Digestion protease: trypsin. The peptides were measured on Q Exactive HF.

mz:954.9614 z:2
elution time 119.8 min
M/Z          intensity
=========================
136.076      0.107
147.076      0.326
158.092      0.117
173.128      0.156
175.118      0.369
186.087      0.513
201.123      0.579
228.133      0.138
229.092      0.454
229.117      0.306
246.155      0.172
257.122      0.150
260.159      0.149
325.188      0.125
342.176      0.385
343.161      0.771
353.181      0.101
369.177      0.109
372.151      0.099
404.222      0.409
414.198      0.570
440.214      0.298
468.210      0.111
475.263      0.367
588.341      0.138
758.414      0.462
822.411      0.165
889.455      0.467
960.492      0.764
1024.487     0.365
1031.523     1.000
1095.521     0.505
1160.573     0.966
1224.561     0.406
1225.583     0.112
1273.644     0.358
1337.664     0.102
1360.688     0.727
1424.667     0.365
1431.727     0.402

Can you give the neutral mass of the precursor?
1907.908 Da, calculated as (m/z − 1.00728) × 2.

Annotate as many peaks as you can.
175.118 y1, 246.155 y2, 404.222 y4, 475.263 y5, 588.341 y6, 822.411 y8, 1024.487 y10, 1095.521 y11, 1224.561 y12, 1337.664 y13, 1424.667 y14, 229.117 b2, 343.161 b3, 414.198 b4, 158.092 y1-NH3, 758.414 y8-CH4SO, 889.455 y9-CH4SO, 960.492 y10-CH4SO, 1031.523 y11-CH4SO, 1160.573 y12-CH4SO, 1273.644 y13-CH4SO, 1360.688 y14-CH4SO, 1431.727 y15-CH4SO, 468.210 b5-NH3, 201.123 a2, 186.087 internal-NA, 228.133 internal-LN, 257.122 internal-NAA

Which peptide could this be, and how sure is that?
{"DLNAASLEAAMSM[Oxidation]IAGTAR": 0.95}

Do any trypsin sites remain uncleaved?
The peptide contains none.

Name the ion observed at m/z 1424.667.
Assignment for m/z 1424.667: y14, i.e. the last 14 residues (SLEAAMSMIAGTAR), charge 1+.

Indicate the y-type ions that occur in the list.
y1, y2, y4, y5, y6, y8, y10, y11, y12, y13 and y14.